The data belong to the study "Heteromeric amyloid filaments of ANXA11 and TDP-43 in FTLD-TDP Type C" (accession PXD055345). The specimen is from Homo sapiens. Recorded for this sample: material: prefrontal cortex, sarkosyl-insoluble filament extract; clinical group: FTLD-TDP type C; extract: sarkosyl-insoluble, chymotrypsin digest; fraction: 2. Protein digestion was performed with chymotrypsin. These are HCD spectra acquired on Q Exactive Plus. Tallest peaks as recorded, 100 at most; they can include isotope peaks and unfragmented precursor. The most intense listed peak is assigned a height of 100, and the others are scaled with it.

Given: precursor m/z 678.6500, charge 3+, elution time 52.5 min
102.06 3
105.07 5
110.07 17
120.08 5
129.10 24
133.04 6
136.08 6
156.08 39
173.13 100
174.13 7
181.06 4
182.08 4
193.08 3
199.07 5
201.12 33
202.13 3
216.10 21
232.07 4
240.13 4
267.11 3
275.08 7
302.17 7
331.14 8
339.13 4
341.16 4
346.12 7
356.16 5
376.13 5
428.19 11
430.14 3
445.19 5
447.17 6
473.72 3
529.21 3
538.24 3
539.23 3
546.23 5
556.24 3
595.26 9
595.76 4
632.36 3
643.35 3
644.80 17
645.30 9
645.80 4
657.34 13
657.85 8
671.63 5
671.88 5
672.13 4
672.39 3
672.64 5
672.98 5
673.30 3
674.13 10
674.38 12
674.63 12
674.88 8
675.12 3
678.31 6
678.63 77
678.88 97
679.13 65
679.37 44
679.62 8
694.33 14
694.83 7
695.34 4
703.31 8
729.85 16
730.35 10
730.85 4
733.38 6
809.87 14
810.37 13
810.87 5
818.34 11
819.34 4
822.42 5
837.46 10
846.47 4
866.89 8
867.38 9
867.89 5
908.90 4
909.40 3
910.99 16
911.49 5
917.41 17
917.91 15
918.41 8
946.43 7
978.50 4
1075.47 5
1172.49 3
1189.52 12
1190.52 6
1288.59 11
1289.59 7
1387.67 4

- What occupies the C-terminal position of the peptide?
  Histidine, written H.

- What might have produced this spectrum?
  SLTNC[Carbamidomethyl]AVVNEKDFQSGQH
Posterior probability: 0.99

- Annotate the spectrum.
  102.06 [imm. E] | 110.07 [imm. H] | 120.08 [imm. F] | 133.04 [imm. C(cam)] | 156.08 [y1] | 173.13 [a2] | 174.13 [a2 13C] | 201.12 [b2] | 202.13 [b2 13C] | 216.10 [internal TN] | 232.07 [internal C[Carbamidomethyl]A] | 267.11 [y2-NH3] | 275.08 [internal NC[Carbamidomethyl]] | 302.17 [b3] | 331.14 [internal C[Carbamidomethyl]AV] | 341.16 [y3] | 346.12 [internal NC[Carbamidomethyl]A] | 376.13 [internal TNC[Carbamidomethyl]] | 428.19 [y4] | 445.19 [internal NC[Carbamidomethyl]AV] | 447.17 [internal TNC[Carbamidomethyl]A] | 473.72 [y8^2] | 538.24 [y9^2] | 556.24 [y5] | 595.26 [y10^2] | 595.76 [y10^2 13C] | 644.80 [y11^2] | 645.30 [y11^2 13C] | 645.80 [y11^2 13C2] | 672.64 [parent-H2O^3] | 672.98 [parent-H2O^3 13C] | 694.33 [y12^2] | 694.83 [y12^2 13C] | 695.34 [y12^2 13C2] | 703.31 [y6] | 729.85 [y13^2] | 730.35 [y13^2 13C] | 730.85 [y13^2 13C2] | 809.87 [y14^2] | 810.37 [y14^2 13C] | 810.87 [y14^2 13C2] | 818.34 [y7] | 819.34 [y7 13C] | 866.89 [y15^2] | 867.38 [y15^2 13C] | 867.89 [y15^2 13C2] | 908.90 [y16-NH3^2] | 909.40 [y16-NH3^2 13C] | 917.41 [y16^2] | 917.91 [y16^2 13C] | 918.41 [y16^2 13C2] | 946.43 [y8] | 1075.47 [y9] | 1172.49 [y10-NH3] | 1189.52 [y10] | 1190.52 [y10 13C] | 1288.59 [y11] | 1289.59 [y11 13C] | 1387.67 [y12]

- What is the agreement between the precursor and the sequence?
  The computed m/z is 678.6497; the error is therefore +0.5 ppm.

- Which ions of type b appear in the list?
  b2 and b3.

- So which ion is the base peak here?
  The peak at m/z 173.13 is the ion a2, which here means the first 2 residues (SL), charge 1+, minus CO.

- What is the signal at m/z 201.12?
  Ion b2 is the peak at m/z 201.12: the first 2 residues (SL), charge 1+.